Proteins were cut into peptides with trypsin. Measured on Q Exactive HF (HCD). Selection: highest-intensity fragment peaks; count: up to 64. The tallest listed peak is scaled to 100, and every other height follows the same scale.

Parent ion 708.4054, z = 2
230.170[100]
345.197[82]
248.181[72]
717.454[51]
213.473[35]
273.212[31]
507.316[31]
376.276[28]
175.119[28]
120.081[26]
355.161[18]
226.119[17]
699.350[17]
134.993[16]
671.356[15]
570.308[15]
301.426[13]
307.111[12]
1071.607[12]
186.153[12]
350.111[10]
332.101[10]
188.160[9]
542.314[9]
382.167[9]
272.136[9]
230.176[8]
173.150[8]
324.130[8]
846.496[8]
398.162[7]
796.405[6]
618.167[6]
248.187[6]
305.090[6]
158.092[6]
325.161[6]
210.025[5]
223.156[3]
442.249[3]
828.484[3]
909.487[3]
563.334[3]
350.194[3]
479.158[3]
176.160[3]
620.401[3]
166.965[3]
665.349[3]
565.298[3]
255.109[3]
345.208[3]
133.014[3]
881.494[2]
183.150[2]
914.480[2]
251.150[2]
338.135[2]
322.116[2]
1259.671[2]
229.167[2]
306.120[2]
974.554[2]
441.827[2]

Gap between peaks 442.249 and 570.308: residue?
A gap of 128.059 fits glutamine (Q), residue mass 128.059.

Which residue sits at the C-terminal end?
Lysine (K).

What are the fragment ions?
y1 +K(+229.16): 376.276
y2 +M: 507.316
y3 +I: 620.401
y4 +P: 717.454
y5 +E: 846.496
y6 +Q: 974.554
y7 +P: 1071.607
b1 +(+229.16)-D: 345.197
b2 +P: 442.249
b3 +Q: 570.308
b4 +E: 699.350
b5 +P: 796.405
b6 +I: 909.487
y5-H2O: 828.484
a3: 542.314
a4: 671.356
a6: 881.494
int PQE: 355.161
int PQEPI: 565.298
whole tag: 230.170

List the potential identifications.
(+229.16)-DPQEPIMK(+229.16)
Estimated confidence: confident

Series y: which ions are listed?
y1, y2, y3, y4, y5, y6 and y7.